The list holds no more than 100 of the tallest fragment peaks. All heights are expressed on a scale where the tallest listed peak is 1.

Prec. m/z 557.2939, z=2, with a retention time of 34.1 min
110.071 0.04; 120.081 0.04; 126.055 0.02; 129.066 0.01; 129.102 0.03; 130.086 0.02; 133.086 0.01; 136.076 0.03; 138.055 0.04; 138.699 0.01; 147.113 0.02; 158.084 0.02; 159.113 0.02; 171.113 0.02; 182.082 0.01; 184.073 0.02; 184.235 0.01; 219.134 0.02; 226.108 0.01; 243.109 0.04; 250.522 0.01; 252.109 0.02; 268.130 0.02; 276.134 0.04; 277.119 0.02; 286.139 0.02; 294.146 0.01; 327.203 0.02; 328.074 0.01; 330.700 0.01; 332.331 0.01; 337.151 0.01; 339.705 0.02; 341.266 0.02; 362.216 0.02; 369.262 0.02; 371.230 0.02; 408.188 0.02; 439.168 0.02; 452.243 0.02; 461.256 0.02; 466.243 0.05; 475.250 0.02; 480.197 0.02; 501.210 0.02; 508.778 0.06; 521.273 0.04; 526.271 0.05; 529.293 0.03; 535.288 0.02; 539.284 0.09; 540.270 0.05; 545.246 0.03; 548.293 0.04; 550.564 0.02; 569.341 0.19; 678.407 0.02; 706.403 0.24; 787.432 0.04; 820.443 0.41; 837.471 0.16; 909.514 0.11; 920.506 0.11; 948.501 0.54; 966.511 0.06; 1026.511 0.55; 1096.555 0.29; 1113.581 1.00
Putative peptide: RIVAEHNQF (almost certain, 99%)
PTMs: none | Elemental formula: C49H76N16O14 | Error: +0.5 ppm | Bond coverage: 5 of 8 | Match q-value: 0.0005 | Source protein: Nesprin-1 (SYNE1, Q8NF91) | Location: 3277-3285 | Observed mass: 1112.573 Da
Assigned peaks: 1113.581 -> precursor; 948.501 -> b8; 820.443 -> b7; 706.403 -> b6; 569.341 -> b5; 920.506 -> a8; 466.243 -> b8-NH3++; 548.293 -> precursor-H2O++; 120.081 -> F immonium; 110.071 -> H immonium; 276.134 -> y2-H2O; 545.246 -> y4; 408.188 -> y3; 678.407 -> a6; 369.262 -> b3; 277.119 -> y2-NH3; 341.266 -> a3; 294.146 -> y2

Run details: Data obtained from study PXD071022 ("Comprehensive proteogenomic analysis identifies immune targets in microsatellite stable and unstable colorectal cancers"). Source organism: Homo sapiens. Sample conditions: material: primary tumor tissue (colon); clinical group: gastrointestinal stromal tumor; extract: HLA class I peptides (W6/32 immunoprecipitation). The peptides went into the measurement without being digested by a protease. Acquired on Orbitrap Ascend.